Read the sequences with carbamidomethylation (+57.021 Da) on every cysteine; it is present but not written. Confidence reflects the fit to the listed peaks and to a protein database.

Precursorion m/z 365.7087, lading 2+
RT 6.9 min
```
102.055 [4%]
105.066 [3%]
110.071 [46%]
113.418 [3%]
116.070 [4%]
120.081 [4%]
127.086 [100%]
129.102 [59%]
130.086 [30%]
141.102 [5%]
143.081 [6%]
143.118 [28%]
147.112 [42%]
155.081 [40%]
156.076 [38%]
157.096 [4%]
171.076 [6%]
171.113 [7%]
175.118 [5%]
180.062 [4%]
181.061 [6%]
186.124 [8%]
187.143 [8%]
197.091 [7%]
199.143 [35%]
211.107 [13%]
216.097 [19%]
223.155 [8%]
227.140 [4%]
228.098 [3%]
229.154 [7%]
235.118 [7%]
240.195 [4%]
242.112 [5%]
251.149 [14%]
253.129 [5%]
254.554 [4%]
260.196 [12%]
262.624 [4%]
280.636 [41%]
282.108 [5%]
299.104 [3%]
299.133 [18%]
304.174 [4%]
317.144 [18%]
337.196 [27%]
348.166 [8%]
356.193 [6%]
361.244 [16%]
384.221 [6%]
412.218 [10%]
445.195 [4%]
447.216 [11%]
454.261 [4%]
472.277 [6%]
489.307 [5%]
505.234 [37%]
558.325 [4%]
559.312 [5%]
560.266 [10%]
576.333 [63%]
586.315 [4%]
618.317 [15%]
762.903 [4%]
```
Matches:
* GPSQTIK (prob. 0.98)
Mods: none
Bonds covered: 6 of 6
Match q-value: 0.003
Precursor neutral mass: 729.403 Da
Residues whose order the peaks leave open: none
Fragment ions: a2 (127.086), y5 (576.333), y1-H2O (129.102), y1 (147.112), b2 (155.081), y1-NH3 (130.086), y6^2+ (337.196), int SQT (317.144), int SQT-H2O (299.133), y3 (361.244), y2 (260.196), y4-NH3 (472.277), b3 (242.112), y5-NH3 (559.312), y5-H2O (558.325)

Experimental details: The sample was taken from Saccharomycopsis capsularis. Sample conditions: strain: CBS7262; material: cells; time: vegetative growth, 3 days; medium: YPD agar. The enzyme used for digestion was trypsin. MS/MS on Q Exactive, fragmentation by HCD.